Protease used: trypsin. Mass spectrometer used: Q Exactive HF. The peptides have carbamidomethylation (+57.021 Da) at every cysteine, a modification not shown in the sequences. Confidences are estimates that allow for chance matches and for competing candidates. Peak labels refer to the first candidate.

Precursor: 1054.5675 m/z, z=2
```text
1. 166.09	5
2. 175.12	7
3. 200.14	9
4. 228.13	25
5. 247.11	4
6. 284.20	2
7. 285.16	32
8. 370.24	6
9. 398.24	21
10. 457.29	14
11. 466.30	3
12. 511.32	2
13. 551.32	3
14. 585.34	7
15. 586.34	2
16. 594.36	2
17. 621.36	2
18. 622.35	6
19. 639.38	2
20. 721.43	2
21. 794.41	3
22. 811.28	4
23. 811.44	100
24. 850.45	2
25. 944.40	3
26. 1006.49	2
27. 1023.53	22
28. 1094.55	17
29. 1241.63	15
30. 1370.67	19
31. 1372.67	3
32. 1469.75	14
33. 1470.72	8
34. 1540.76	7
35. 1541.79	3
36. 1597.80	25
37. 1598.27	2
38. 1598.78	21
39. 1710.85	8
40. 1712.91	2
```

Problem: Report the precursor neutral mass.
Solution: 2107.120 Da, from (m/z − 1.00728) × 2.

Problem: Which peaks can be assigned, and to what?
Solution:
175.12: y1
457.29: y4
585.34: y5
1094.55: y10
1241.63: y11
1370.67: y12
1469.75: y13
1540.76: y14
1597.80: y15
1710.85: y16
228.13: b2
285.16: b3
398.24: b4
511.32: b5
639.38: b7
551.32: b6-NH3
621.36: b7-H2O
622.35: b7-NH3
721.43: b8-NH3
850.45: b9-NH3
200.14: a2
370.24: a4
284.20: int IGL

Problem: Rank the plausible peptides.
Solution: NIGLIGAVEFEPDPAQPGKR (prob. 90%)

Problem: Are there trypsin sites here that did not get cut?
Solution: Missed cleavage count: 1; located after K19.

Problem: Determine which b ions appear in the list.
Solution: b2, b3, b4, b5 and b7.

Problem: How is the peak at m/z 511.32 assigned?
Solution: It is b5 at m/z 511.32: the first 5 residues (NIGLI), charge 1+.